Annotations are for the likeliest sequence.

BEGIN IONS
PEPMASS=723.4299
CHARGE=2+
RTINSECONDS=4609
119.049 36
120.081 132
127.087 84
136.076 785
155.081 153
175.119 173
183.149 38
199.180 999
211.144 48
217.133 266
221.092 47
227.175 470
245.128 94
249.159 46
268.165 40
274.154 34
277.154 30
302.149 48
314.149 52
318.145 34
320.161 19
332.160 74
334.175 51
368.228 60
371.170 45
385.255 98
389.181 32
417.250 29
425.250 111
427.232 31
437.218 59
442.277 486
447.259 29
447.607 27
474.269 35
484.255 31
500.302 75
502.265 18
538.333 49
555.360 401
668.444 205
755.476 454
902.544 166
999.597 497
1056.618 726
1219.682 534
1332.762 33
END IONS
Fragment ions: 175.12: y1 +R | 385.26: y3 +PL | 442.28: y4 +G | 555.36: y5 +L | 668.44: y6 +I | 755.48: y7 +S | 902.54: y8 +F | 999.60: y9 +P | 500.30: y9^2+ | 1056.62: y10 +G | 1219.68: y11 +Y | 1332.76: y12 +L | 227.18: b2 +LL | 447.26: b4 +YG | 368.23: y3-NH3 | 425.25: y4-NH3 | 538.33: y5-NH3 | 199.18: a2 | 127.09: internal GP-CO | 155.08: internal GP | 183.15: internal PL-CO | 211.14: internal PL | 217.13: internal PF-CO | 221.09: internal YG | 245.13: internal PF | 249.16: internal LY-CO | 268.17: internal LGP | 277.15: internal LY | 302.15: internal GPF | 314.15: internal PFS-H2O | 318.15: internal YGP | 332.16: internal PFS | 334.18: internal LYG | 389.18: internal GPFS | 120.08: imm. F | 136.08: imm. Y
Candidates, best first:
#1 LLYGPFSILGPLR, probability 99%
Modifications: none
Molecular formula: C71H112N16O16
Theoretical neutral mass: 1444.8442 Da
Intensity explained: 95%
Backbone bonds with an ion: 11 of 12
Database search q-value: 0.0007
From protein: Photosystem I reaction center subunit XI (psaL, P95822)
Taxon: Synechococcus elongatus
Residues whose order the peaks leave open: P11-L12

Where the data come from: Material from Synechococcus elongatus PCC 7942 = FACHB-805 was analysed. Sample details: strain: PCC 7942; material: isolated thylakoid membranes; genotype: wild type; medium: BG11; treatment: growth light (40 µmol photons m-2 s-1); time: 14 days. Digestion was done with trypsin. MS/MS acquired on Q Exactive.